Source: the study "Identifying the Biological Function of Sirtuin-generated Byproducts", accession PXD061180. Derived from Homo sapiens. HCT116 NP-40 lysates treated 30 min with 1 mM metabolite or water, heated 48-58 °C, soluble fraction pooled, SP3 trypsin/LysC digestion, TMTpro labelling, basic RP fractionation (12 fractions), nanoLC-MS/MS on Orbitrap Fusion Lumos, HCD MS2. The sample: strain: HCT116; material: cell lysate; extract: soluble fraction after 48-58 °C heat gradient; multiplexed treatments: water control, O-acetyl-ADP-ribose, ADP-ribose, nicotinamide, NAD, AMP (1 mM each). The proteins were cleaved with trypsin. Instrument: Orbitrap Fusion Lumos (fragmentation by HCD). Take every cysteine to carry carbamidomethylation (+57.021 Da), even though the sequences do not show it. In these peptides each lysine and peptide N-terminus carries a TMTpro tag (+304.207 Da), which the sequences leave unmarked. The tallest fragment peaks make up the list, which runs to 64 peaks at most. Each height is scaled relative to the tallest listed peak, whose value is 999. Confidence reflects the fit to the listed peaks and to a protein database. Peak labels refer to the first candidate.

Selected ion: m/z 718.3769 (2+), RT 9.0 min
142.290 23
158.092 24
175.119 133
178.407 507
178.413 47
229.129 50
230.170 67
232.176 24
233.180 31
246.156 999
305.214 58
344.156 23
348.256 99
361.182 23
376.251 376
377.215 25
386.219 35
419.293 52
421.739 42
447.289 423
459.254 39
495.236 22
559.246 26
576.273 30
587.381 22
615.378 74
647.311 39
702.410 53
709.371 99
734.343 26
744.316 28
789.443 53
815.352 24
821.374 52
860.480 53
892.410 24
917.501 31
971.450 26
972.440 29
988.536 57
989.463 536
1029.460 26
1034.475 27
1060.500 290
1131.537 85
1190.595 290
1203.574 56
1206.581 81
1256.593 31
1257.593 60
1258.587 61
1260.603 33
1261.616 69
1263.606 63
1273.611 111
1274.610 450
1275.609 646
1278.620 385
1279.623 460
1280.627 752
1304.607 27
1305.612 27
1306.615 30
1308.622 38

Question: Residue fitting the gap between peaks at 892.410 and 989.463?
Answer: Observed difference: 97.053. Matching residue: proline (P). Residue mass: 97.053.

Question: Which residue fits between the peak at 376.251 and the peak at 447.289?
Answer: Delta = 71.038; match: alanine (A) (residue mass 71.037).

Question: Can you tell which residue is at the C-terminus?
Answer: Arginine [R].

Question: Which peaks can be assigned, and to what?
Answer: y1 175.119 | y2 246.156 | y3 361.182 | y6 576.273 | y7 647.311 | y8 734.343 | y9 821.374 | y10 892.410 | y11 989.463 | y11 2+ 495.236 | y12 1060.500 | b1 376.251 | b2 447.289 | b4 615.378 | b5 702.410 | b6 789.443 | b7 860.480 | b8 917.501 | b9 988.536 | b11 1190.595 | y1-NH3 158.092 | y2-NH3 229.129 | y3-NH3 344.156 | y6-NH3 559.246 | y11-H2O 971.450 | y11-NH3 972.440 | a1 348.256 | a2 419.293 | a4 587.381 | precursor-H2O 2+ 709.371 | intact tag 305.214

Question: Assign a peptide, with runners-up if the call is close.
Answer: AAPASSAGASDAR (very high, 99%)